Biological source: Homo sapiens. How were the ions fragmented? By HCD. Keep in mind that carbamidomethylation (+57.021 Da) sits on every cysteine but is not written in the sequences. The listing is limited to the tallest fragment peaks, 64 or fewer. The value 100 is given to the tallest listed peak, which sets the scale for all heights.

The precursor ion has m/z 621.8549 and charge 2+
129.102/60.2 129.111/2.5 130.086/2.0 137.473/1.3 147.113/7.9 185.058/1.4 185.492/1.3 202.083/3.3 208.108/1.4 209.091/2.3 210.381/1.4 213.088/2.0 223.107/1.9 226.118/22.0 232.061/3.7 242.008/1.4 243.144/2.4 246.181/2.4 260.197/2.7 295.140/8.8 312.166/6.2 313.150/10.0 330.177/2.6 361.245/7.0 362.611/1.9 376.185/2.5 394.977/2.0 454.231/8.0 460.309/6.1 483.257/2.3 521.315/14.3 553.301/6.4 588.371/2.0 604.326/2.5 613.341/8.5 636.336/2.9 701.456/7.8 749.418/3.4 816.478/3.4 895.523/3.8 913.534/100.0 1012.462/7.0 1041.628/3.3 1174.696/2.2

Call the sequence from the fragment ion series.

Precursor at m/z 621.8549 and 2+, hence neutral mass 1241.695 Da.

Reading the y ions from the C-terminus, with water plus a proton (19.018) as the start:
y1 147.113: +128.095 = K
y2 260.197: +113.084 = L/I
y3 361.245: +101.048 = T
y4 460.309: +99.064 = V
y5 588.371: +128.062 = Q
y6 701.456: +113.085 = L/I
y7 816.478: +115.022 = D
y8 913.534: +97.056 = P
y9 1041.628: +128.094 = K
Intact peptide (MH+) less the final y ion: 201.07 = a gap that could be N + S

The b series goes from the N-terminus, and its starting value is a proton (1.007):
b2 202.083: +201.076 = a gap that could be N + S
b3 330.177: +128.094 = K

Result: <gap 201.076>KPDLQVTLK, incomplete where a mass is shown. I and L are not distinguished.

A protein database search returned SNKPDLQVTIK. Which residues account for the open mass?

Gap 201.076 -> SN (201.075)
Calculated mass 1241.698 Da; observed 1241.695 Da.

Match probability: 0.99
Fragment matches: 129.10: y1-H2O, 130.09: y1-NH3, 147.11: y1, 185.06: b2-NH3, 202.08: b2, 213.09: internal-PD, 243.14: internal-NK, 260.20: y2, 312.17: b3-H2O, 313.15: b3-NH3, 330.18: b3, 361.25: y3, 454.23: internal-PDLQ, 460.31: y4, 483.26: b9-H2O^2, 521.32: y9^2, 553.30: internal-PDLQV, 588.37: y5, 613.34: precursor-NH3^2, 701.46: y6, 816.48: y7, 895.52: y8-H2O, 913.53: y8, 1041.63: y9